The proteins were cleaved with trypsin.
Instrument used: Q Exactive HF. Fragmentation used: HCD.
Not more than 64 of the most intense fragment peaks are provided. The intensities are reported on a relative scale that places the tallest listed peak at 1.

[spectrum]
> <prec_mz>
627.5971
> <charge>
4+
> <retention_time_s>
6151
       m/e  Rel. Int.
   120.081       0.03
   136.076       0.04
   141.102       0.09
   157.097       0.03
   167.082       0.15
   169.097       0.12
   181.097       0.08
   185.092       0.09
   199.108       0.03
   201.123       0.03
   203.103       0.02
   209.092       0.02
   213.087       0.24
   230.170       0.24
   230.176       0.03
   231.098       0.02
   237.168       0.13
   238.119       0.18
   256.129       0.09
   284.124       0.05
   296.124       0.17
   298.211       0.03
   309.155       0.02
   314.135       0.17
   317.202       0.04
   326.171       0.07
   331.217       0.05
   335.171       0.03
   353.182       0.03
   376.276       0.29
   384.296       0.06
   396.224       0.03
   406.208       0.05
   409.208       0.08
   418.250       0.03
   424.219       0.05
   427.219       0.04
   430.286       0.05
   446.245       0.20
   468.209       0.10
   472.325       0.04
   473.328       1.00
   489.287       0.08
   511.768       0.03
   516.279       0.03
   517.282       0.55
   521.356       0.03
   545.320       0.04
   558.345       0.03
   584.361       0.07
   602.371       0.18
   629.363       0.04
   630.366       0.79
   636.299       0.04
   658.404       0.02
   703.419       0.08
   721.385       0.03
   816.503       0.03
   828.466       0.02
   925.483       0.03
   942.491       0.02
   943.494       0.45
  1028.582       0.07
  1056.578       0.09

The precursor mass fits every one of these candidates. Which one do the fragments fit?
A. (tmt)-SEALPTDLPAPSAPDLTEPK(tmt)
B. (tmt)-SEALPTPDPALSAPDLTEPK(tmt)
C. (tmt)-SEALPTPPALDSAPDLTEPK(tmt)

A - (tmt)-SEALPTDLPAPSAPDLTEPK(tmt).

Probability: 99%
Marked peaks:
141.102  internal PA-CO
157.097  internal PS-CO
167.082  internal PS-H2O
169.097  internal PA
181.097  internal PT-H2O
185.092  internal PS
199.108  internal PT
203.103  internal TE-CO
213.087  internal PD
230.170  cleaved tag
231.098  internal TE
237.168  y2(2+)
238.119  internal APS-H2O
256.129  internal APS
284.124  internal APD
296.124  internal PTD-H2O
314.135  internal PTD
317.202  b1
326.171  internal DLP
353.182  internal PAPS
376.276  y1
418.250  a2
424.219  internal PAPSA
427.219  internal LPTD
446.245  b2
468.209  internal PSAPD
473.328  y2
489.287  a3
517.282  b3
584.361  y3-H2O
602.371  y3
630.366  b4
703.419  y4
816.503  y5
828.466  b6
925.483  b7-H2O
943.494  b7
1028.582  y7
1056.578  b8